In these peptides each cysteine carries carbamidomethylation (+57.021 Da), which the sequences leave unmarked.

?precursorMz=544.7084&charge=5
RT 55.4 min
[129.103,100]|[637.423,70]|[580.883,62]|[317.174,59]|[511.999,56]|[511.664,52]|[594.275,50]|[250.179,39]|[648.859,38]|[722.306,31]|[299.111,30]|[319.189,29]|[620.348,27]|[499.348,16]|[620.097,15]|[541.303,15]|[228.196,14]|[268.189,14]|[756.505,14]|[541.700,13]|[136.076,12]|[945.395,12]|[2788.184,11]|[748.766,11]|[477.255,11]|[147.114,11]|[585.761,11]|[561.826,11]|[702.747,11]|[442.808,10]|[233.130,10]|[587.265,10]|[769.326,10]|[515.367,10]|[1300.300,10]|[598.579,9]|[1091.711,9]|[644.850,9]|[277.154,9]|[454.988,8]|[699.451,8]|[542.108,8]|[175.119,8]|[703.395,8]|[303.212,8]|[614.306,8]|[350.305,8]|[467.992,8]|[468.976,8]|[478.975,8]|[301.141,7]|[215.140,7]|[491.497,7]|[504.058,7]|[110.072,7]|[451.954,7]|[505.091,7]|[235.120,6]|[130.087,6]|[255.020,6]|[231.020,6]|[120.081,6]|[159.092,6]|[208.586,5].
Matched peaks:
* 175.12 = y1
* 303.21 = y2
* 515.37 = y4
* 756.51 = y6
* 442.81 = y7(2+)
* 499.35 = y8(2+)
* 580.88 = y9(2+)
* 637.42 = y10(2+)
* 511.66 = y12(3+)
* 702.75 = y17(3+)
* 477.26 = b4
* 614.31 = b5
* 594.28 = b10(2+)
* 585.76 = b10-NH3(2+)
* 541.30 = precursor-NH3(5+)
* 587.27 = internal PHHSQ
* 110.07 = imm. H
* 136.08 = imm. Y
* 159.09 = imm. W
* 512.00 = y12(3+) 13C
ID: KNPHHSQWGDMKLYLKLQIVKR (firm, 99%)
Modified residues: none
Precursor mass error: +5.6 ppm
Intensity explained: 40%
Bond coverage: 11 of 21
Source protein: DNA repair protein complementing XP-A cells (XPA, P23025)
Location: 168-189
Taxon: Homo sapiens
Observed mass: 2718.506 Da
Order not fixed by the main ion series: K1-H4, S6-D10, M11-K12, L17-Q18, I19-V20

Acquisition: The sample was sourced from Homo sapiens. Proteolytic enzyme: trypsin. The fragments were produced by HCD.